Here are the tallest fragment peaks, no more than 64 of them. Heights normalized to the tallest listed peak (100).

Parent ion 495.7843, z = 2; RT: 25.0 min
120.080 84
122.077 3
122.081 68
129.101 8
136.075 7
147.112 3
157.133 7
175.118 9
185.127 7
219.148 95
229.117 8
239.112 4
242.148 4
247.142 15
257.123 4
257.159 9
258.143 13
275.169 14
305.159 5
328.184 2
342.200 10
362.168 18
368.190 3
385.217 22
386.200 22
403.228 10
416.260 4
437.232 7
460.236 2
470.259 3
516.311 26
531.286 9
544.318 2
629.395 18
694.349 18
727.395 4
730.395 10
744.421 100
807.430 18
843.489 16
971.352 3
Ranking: {"FVDLIQQK": "99%"}
Modifications: none
Elemental formula: C46H75N11O13
Matched intensity: 73%
Backbone bonds with an ion: 7 of 7
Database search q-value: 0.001
From protein: Nuclear pore protein (SS50377_14004, V6LQN5)
Neutral mass: 989.554 Da
Interpreted peaks:
120.080 84 imm(F)
122.077 3 n/a
122.081 68 n/a
129.101 8 y1-H2O
136.075 7 n/a
147.112 3 y1
157.133 7 n/a
175.118 9 n/a
185.127 7 n/a
219.148 95 a2
229.117 8 int DL
239.112 4 n/a
242.148 4 int IQ
247.142 15 b2
257.123 4 int QQ
257.159 9 y2-H2O
258.143 13 y2-NH3
275.169 14 y2
305.159 5 n/a
328.184 2 int VDL
342.200 10 int DLI
362.168 18 b3
368.190 3 n/a
385.217 22 y3-H2O
386.200 22 y3-NH3
403.228 10 y3
416.260 4 n/a
437.232 7 n/a
460.236 2 n/a
470.259 3 int DLIQ
516.311 26 y4
531.286 9 n/a
544.318 2 n/a
629.395 18 y5
694.349 18 n/a
727.395 4 y6-NH3
730.395 10 n/a
744.421 100 y6
807.430 18 n/a
843.489 16 y7
971.352 3 n/a

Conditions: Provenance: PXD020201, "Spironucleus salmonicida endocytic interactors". This one is from Spironucleus salmonicida. The sample: extract: native anti-HA co-immunoprecipitation eluate. The digest was prepared with trypsin. These spectra were measured on Orbitrap Fusion Lumos.